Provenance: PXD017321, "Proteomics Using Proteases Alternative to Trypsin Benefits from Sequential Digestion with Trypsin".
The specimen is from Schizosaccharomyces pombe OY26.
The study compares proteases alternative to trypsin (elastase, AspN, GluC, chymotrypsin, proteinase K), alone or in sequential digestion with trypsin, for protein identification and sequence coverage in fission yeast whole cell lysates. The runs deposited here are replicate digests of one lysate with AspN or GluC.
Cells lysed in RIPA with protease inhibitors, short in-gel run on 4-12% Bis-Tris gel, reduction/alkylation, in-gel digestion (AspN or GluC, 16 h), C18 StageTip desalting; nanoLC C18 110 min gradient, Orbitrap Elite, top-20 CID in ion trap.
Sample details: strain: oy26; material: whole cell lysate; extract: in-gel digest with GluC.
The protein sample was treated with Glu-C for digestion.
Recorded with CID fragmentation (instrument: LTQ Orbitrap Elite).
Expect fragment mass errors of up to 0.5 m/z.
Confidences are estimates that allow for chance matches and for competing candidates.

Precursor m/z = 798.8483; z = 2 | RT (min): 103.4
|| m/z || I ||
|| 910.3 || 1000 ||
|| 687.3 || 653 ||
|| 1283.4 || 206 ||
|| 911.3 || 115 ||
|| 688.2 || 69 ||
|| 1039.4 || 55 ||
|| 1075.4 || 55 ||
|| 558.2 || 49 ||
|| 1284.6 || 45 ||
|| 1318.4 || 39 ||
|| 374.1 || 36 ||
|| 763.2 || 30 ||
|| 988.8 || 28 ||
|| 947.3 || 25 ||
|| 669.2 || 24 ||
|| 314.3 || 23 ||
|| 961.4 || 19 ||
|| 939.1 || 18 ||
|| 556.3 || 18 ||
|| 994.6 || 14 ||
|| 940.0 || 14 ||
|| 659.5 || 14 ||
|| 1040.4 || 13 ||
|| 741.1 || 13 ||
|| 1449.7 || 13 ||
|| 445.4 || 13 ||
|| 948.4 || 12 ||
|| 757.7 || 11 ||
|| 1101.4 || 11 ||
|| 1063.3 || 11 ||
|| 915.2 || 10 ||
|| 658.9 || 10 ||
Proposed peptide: ALEPFEPYQGGEME
ID confidence: 99%
Modifications: none; Calculated monoisotopic mass: 1595.6814 Da; Error: +0.4 ppm
What each peak is:
mz,ion
314.3,b3
558.2,b5
669.2,b6-H2O
687.3,b6
688.2,b6 iso1
910.3,y8
911.3,y8 iso1
947.3,b8
948.4,b8 iso1
1039.4,y9
1040.4,y9 iso1
1075.4,b9
1283.4,y11
1318.4,b12
1449.7,b13